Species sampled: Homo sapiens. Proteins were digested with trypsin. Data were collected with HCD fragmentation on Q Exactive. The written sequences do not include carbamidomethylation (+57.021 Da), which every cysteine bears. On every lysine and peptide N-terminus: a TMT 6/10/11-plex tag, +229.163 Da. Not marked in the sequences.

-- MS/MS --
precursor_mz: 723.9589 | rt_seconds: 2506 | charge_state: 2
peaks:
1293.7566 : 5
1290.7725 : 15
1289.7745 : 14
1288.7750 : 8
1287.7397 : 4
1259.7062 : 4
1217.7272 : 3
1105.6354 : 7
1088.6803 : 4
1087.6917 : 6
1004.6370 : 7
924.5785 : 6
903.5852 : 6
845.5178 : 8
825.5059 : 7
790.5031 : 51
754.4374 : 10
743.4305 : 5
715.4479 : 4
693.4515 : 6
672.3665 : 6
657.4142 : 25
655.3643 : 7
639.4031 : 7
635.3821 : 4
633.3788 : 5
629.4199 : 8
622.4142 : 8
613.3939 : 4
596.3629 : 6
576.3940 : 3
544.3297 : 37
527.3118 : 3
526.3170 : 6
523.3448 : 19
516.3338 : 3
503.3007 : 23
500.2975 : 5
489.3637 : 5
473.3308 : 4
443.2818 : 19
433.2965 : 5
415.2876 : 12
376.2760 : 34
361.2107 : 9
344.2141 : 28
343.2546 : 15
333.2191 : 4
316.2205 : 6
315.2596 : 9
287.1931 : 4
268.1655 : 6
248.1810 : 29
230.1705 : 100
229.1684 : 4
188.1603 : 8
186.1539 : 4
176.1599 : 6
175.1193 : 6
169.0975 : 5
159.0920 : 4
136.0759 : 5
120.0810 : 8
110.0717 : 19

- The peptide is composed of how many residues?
  Residues: 9.

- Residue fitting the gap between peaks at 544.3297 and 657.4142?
  For a gap of 113.0845, the match is leucine or isoleucine (L/I), with residue mass 113.0841.

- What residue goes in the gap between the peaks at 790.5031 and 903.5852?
  gap=113.0821; residue=leucine or isoleucine (L/I); residue mass=113.0841

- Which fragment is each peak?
  376.2760 y(1), 523.3448 y(2), 622.4142 y(3), 693.4515 y(4), 790.5031 y(5), 903.5852 y(6), 1004.6370 y(7), 344.2141 b(1), 443.2818 b(2), 544.3297 b(3), 657.4142 b(4), 825.5059 b(6), 924.5785 b(7), 526.3170 b(3)-H2O, 639.4031 b(4)-H2O, 316.2205 a(1), 415.2876 a(2), 516.3338 a(3), 629.4199 a(4), 715.4479 parent-NH3^2+, 169.0975 internal PA, 268.1655 internal PAV, 120.0810 imm(F), 230.1705 tag ion

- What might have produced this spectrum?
  NVTLPAVFK (confidence 99%)